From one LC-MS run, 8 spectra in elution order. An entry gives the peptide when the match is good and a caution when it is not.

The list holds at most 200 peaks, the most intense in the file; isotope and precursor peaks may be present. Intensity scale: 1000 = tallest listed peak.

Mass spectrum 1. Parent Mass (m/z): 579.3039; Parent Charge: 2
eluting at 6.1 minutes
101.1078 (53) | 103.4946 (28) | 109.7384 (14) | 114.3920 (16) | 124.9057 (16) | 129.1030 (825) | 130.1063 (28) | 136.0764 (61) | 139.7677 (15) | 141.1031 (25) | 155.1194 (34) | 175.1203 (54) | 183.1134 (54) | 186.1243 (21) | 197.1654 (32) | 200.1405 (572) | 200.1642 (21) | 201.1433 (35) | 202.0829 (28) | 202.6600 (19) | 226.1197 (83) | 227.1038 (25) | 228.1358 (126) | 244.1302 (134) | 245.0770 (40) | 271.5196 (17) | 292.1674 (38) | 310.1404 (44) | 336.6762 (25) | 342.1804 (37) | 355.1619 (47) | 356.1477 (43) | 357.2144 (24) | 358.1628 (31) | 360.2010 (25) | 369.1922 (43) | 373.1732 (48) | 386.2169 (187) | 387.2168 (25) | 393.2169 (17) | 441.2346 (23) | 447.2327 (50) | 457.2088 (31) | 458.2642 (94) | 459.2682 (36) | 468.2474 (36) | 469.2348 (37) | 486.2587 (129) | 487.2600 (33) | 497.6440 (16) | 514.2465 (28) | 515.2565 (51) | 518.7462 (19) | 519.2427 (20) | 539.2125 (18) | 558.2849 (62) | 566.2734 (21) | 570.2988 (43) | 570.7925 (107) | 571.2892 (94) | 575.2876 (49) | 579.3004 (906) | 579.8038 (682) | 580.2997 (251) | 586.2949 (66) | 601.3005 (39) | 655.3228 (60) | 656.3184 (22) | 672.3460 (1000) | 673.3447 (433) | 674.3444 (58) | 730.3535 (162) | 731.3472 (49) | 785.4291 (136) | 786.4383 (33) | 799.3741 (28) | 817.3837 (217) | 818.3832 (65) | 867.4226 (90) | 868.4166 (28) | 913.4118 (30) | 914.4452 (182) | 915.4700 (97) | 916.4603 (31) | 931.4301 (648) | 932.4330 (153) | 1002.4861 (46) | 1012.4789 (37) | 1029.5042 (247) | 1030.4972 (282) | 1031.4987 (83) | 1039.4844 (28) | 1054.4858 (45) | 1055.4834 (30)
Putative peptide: KDELPQSGAGR, 99%
Theoretical neutral mass: 1156.5836 Da
Species: Acididesulfobacillus acetoxydans
Peptide ends: one end was not made by the enzyme
Fragment matches:
  101.1078 a1
  175.1203 y1
  226.1197 b2-H2O
  227.1038 b2-NH3
  244.1302 b2
  336.6762 y7^2+
  355.1619 b3-H2O
  356.1477 b3-NH3
  358.1628 internal-DEL
  360.2010 y4
  373.1732 b3
  393.2169 y8^2+
  447.2327 y5
  458.2642 a4
  459.2682 a4 M+1
  468.2474 b4-H2O
  469.2348 b4-NH3
  486.2587 b4
  487.2600 b4 M+1
  515.2565 y10^2+
  570.2988 precursor-H2O^2+
  570.7925 precursor-NH3^2+
  571.2892 precursor-NH3^2+ M+1
  575.2876 y6
  579.3004 precursor^2+
  579.8038 precursor^2+ M+1
  655.3228 y7-NH3
  672.3460 y7
  673.3447 y7 M+1
  674.3444 y7 M+2
  785.4291 y8
  786.4383 y8 M+1
  1012.4789 y10-NH3
  1029.5042 y10

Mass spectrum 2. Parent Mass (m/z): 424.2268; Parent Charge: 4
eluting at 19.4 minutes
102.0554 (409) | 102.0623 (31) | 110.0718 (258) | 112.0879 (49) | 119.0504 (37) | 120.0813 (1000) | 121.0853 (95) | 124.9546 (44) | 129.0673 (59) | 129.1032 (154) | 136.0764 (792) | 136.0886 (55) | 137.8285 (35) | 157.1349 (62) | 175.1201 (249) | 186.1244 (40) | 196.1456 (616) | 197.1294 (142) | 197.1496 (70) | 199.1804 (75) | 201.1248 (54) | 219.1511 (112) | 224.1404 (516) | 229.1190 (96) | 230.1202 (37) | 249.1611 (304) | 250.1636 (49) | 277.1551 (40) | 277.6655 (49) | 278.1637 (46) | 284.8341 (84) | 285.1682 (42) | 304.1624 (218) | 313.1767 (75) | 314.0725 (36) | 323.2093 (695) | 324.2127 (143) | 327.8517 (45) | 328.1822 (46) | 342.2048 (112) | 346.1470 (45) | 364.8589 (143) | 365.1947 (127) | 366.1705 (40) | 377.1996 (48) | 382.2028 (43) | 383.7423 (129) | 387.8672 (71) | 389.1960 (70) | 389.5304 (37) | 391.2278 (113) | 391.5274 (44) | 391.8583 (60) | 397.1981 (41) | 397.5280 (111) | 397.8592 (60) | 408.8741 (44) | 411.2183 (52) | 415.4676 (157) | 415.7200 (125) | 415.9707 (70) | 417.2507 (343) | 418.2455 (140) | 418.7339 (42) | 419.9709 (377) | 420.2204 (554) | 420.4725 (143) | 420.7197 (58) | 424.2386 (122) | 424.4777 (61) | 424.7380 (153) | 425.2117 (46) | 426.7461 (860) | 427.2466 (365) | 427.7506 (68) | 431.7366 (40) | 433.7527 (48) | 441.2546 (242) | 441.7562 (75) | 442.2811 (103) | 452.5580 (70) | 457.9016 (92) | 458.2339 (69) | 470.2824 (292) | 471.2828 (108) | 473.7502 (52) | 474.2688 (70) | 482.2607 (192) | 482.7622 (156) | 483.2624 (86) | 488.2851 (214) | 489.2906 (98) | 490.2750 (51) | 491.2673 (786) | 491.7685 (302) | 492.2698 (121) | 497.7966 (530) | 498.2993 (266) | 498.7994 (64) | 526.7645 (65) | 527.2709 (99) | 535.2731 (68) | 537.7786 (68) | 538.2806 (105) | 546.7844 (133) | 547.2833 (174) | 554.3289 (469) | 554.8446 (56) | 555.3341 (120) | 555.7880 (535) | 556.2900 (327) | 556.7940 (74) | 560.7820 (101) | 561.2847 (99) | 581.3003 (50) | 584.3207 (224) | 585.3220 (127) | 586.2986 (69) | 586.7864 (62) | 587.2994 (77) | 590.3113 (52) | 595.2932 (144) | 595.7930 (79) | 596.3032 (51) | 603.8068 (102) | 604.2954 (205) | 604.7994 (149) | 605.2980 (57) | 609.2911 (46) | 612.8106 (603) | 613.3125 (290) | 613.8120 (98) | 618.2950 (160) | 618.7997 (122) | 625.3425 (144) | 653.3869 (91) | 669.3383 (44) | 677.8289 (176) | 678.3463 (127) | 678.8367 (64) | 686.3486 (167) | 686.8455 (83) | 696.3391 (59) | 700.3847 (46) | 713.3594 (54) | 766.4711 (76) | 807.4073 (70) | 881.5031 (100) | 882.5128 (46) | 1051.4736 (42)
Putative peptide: no peptide assigned

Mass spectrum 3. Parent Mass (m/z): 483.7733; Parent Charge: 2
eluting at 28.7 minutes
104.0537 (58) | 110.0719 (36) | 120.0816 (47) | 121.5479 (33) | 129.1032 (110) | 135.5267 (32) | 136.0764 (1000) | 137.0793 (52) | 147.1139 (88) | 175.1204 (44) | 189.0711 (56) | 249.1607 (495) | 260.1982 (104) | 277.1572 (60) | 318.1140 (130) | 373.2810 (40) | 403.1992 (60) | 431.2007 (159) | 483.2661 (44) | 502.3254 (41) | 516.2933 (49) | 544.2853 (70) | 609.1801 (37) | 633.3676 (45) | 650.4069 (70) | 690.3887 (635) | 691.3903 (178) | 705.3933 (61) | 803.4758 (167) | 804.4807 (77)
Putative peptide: YLGMEILK, 99%
Theoretical neutral mass: 965.5256 Da
Species: Acididesulfobacillus acetoxydans
Peptide ends: one end was not made by the enzyme
Fragment matches:
  104.0537 imm M
  129.1032 y1-H2O
  136.0764 imm Y
  137.0793 imm Y M+1
  147.1139 y1
  189.0711 internal-GM
  249.1607 a2
  260.1982 y2
  277.1572 b2
  318.1140 internal-GME
  373.2810 y3
  431.2007 internal-LGME
  502.3254 y4
  633.3676 y5
  690.3887 y6
  691.3903 y6 M+1
  803.4758 y7
  804.4807 y7 M+1

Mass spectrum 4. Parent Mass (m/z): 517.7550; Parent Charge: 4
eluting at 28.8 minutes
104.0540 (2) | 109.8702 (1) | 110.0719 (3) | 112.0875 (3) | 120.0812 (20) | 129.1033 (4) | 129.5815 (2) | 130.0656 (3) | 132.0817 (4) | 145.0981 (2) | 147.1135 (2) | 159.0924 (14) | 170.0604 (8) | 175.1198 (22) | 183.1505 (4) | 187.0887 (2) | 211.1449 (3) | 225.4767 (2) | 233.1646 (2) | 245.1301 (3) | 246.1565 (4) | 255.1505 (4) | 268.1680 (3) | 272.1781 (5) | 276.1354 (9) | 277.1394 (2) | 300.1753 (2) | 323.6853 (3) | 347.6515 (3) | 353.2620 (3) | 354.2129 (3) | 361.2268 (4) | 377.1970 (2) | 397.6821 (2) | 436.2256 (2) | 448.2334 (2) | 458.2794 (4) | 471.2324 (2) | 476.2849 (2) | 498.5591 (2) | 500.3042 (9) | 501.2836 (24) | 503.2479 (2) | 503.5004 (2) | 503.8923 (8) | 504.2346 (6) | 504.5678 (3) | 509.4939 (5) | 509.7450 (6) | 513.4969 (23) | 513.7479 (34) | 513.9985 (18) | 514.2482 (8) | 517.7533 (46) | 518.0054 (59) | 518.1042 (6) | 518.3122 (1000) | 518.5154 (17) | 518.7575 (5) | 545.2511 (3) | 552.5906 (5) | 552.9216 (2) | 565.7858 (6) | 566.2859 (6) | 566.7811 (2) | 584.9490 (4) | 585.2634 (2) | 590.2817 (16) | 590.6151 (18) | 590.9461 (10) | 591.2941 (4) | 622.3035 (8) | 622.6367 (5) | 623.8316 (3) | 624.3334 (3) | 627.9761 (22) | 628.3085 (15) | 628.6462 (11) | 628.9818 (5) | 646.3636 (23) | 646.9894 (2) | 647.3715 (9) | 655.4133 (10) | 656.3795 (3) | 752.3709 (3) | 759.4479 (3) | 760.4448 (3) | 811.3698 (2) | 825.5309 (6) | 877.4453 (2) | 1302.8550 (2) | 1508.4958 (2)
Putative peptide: WLLENQVNRPAFNAMAR + a calcium ion in place of two protons (+37.947 Da) (site open), 90%
Species: Acididesulfobacillus acetoxydans
Fragment matches:
  104.0540 imm M
  112.0875 imm R-NH3
  120.0812 imm F
  159.0924 imm W
  175.1198 y1
  246.1565 y2
  272.1781 a2
  300.1753 b2
  377.1970 y3
  448.2334 y4
  471.2324 y16^4+
  513.4969 precursor-NH3^4+
  513.7479 precursor-NH3^4+ M+1
  513.9985 precursor-NH3^4+ M+2
  514.2482 precursor-NH3^4+ M+3
  517.7533 precursor^4+
  518.0054 precursor^4+ M+1
  545.2511 y5-NH3
  552.5906 y14^3+
  552.9216 y14^3+ M+1
  565.7858 y10-NH3^2+
  566.2859 y10-NH3^2+ M+1
  590.2817 y15^3+
  590.6151 y15^3+ M+1
  590.9461 y15^3+ M+2
  623.8316 y11^2+
  624.3334 y11^2+ M+1
  627.9761 y16^3+
  628.3085 y16^3+ M+1
  628.6462 y16^3+ M+2
  628.9818 y16^3+ M+3
  877.4453 y8

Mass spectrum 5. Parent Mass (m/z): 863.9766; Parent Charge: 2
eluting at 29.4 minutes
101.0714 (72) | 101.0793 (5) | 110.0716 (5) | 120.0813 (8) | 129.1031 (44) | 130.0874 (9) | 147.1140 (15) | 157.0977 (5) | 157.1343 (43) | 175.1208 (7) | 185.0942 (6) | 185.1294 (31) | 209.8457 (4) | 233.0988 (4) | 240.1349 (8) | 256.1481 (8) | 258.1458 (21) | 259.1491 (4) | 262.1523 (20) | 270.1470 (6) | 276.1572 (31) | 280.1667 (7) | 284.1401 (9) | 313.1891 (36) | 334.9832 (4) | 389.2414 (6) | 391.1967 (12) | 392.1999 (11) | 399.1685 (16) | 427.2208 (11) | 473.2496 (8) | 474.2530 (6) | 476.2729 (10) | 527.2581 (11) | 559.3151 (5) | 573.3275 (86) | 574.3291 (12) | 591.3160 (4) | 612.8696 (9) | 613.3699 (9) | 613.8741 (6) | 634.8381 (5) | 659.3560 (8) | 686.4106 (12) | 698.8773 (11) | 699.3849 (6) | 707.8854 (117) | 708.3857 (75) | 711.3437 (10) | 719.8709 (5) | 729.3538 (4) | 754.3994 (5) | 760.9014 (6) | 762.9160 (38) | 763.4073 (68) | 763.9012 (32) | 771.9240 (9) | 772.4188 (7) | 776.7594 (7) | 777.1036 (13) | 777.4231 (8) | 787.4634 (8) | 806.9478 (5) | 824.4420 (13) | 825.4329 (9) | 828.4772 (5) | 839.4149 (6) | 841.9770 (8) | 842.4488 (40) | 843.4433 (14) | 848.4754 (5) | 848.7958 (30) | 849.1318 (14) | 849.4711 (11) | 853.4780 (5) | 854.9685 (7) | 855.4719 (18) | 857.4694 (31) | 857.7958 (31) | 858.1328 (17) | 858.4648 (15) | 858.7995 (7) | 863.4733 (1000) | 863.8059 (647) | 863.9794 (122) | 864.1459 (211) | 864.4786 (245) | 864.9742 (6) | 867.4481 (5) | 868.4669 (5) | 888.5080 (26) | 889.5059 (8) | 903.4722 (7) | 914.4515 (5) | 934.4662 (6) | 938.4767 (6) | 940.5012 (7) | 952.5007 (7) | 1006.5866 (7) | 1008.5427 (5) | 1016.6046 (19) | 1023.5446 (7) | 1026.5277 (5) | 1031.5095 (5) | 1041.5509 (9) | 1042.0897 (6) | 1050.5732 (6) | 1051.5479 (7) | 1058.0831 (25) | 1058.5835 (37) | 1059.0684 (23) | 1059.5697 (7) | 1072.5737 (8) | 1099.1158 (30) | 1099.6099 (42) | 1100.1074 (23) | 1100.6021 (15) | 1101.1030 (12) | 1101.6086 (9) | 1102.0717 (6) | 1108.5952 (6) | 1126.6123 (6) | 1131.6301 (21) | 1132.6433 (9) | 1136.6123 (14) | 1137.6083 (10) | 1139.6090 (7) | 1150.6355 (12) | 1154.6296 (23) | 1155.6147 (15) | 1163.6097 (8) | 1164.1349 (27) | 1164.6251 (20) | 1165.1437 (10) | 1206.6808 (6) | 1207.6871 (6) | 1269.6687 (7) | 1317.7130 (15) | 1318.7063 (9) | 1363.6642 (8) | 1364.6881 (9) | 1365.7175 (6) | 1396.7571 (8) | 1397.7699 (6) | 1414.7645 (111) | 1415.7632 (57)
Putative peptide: AIQPWDKTTLPSIEK, 99%
Theoretical neutral mass: 1725.9301 Da
Species: Acididesulfobacillus acetoxydans
Peptide ends: one end was not made by the enzyme
Fragment matches:
  101.0714 imm Q
  129.1031 y1-H2O
  130.0874 y1-NH3
  147.1140 y1
  157.0977 internal-PS-CO
  157.1343 a2
  185.0942 internal-PS
  185.1294 b2
  256.1481 internal-PW-CO
  258.1458 y2-H2O
  259.1491 y2-H2O M+1
  276.1572 y2
  284.1401 internal-PW
  313.1891 b3
  389.2414 y3
  399.1685 internal-PWD
  427.2208 internal-PSIE
  476.2729 y4
  573.3275 y5
  574.3291 y5 M+1
  659.3560 y11^2+
  686.4106 y6
  698.8773 y12-H2O^2+
  699.3849 y12-H2O^2+ M+1
  707.8854 y12^2+
  708.3857 y12^2+ M+1
  711.3437 b6
  762.9160 y13-H2O^2+
  763.4073 y13-NH3^2+
  771.9240 y13^2+
  772.4188 y13^2+ M+1
  787.4634 y7
  854.9685 precursor-H2O^2+
  855.4719 precursor-NH3^2+
  863.9794 precursor^2+
  864.4786 precursor^2+ M+1
  864.9742 precursor^2+ M+2
  888.5080 y8
  889.5059 y8 M+1
  940.5012 b8
  1016.6046 y9
  1041.5509 b9
  1131.6301 y10
  1132.6433 y10 M+1
  1136.6123 b10-H2O
  1137.6083 b10-H2O M+1
  1154.6296 b10
  1317.7130 y11
  1318.7063 y11 M+1
  1396.7571 y12-H2O
  1397.7699 y12-H2O M+1
  1414.7645 y12
  1415.7632 y12 M+1

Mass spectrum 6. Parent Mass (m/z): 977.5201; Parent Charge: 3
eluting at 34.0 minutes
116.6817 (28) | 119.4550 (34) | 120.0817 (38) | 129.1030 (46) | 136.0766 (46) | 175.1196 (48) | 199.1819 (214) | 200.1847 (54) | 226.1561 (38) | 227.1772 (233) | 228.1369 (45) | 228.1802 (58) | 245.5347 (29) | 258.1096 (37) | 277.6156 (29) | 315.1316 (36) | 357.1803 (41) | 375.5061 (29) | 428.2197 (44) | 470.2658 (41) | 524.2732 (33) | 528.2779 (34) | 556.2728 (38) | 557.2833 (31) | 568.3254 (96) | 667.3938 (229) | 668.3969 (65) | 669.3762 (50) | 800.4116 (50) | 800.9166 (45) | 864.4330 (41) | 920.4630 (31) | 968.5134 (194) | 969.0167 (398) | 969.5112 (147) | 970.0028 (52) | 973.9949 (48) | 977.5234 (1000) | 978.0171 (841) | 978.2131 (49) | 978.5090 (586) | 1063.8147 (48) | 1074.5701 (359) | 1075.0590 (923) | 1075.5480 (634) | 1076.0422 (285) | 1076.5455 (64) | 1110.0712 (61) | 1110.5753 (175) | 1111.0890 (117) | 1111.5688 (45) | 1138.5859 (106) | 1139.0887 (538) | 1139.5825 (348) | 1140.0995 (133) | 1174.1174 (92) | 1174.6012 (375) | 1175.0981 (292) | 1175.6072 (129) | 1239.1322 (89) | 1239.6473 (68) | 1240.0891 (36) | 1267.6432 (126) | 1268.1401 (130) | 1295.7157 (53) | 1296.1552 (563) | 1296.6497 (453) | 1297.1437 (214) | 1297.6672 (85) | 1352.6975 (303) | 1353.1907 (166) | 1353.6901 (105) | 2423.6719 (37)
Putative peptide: unknown

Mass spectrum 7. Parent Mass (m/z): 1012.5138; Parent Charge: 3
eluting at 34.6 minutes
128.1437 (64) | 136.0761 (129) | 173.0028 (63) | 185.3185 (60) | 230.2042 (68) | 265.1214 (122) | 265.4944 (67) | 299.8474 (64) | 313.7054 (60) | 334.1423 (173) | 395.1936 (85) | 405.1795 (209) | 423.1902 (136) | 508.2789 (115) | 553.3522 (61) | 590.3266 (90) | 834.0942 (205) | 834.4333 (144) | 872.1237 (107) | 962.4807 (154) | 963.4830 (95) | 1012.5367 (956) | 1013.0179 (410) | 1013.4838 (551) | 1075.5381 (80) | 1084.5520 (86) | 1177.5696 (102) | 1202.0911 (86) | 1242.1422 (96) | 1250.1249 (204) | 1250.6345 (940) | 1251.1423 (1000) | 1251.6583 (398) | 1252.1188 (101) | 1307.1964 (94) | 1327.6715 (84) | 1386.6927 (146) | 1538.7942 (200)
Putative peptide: YTSALPN[Deamidated]QGDLSLHPIGTGPFMFKEWK, 25%; else YTSALPNQ[Deamidated]GDLSLHPIGTGPFMFKEWK, 15%
These differ only in where the modification sits.
Fragment matches for the leading candidate:
  136.0761 imm Y
  265.1214 b2
  334.1423 b3-H2O
  395.1936 a4
  405.1795 b4-H2O
  423.1902 b4
  590.3266 y4
  962.4807 b19^2+
  1075.5381 b21-H2O^2+
  1084.5520 b21^2+
  1202.0911 y21^2+
  1242.1422 y22-NH3^2+
  1250.6345 y22^2+
  1251.1423 y22^2+ M+1
  1307.1964 y23^2+
  1327.6715 y11

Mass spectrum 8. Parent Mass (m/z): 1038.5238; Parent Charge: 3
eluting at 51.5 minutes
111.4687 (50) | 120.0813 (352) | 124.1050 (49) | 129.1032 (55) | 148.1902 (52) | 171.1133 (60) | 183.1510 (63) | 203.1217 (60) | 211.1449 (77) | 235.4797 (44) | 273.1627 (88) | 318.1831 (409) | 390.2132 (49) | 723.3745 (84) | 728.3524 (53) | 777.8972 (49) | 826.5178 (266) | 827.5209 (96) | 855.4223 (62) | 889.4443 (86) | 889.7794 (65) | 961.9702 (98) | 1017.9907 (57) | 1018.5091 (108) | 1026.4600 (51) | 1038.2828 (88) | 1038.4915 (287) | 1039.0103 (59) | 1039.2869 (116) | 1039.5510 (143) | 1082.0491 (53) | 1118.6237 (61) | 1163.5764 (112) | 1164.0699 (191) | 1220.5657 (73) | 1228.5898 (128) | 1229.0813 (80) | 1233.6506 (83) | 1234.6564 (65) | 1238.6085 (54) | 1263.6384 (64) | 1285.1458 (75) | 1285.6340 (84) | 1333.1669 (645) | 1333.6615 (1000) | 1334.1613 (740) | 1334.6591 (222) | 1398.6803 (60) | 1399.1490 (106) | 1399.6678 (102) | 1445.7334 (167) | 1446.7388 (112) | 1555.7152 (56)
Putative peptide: GLFMPIEYQLPDELPDDEYPLLLGTGR with a sodium ion in place of a proton (+21.982 Da); the site is not settled, 90%
Species: Acididesulfobacillus acetoxydans
Fragment matches:
  120.0813 imm F
  171.1133 b2
  183.1510 internal-PI-CO
  211.1449 internal-PI
  318.1831 b3
  390.2132 y4
  723.3745 y13^2+
  826.5178 y8
  827.5209 y8 M+1
  855.4223 y15^2+
  1082.0491 y19^2+
  1118.6237 y10
  1163.5764 y20^2+
  1164.0699 y20^2+ M+1
  1233.6506 y11
  1234.6564 y11 M+1
  1333.1669 y23^2+
  1333.6615 y23^2+ M+1
  1334.1613 y23^2+ M+2
  1334.6591 y23^2+ M+3
  1398.6803 y24^2+
  1445.7334 y13
  1446.7388 y13 M+1
  1555.7152 b13

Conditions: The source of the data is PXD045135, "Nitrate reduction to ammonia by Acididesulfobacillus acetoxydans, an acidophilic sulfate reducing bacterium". Taxonomy: Acididesulfobacillus acetoxydans. Sample details: strain: DSM 29876; material: cells; medium: anoxic basal medium with glycerol and yeast extract; time: mid-exponential phase; treatment: sulfate as electron acceptor (20 mM sulfate). Proteins were cut into peptides with trypsin. Acquisition details: instrument Orbitrap Exploris 480, fragmentation HCD.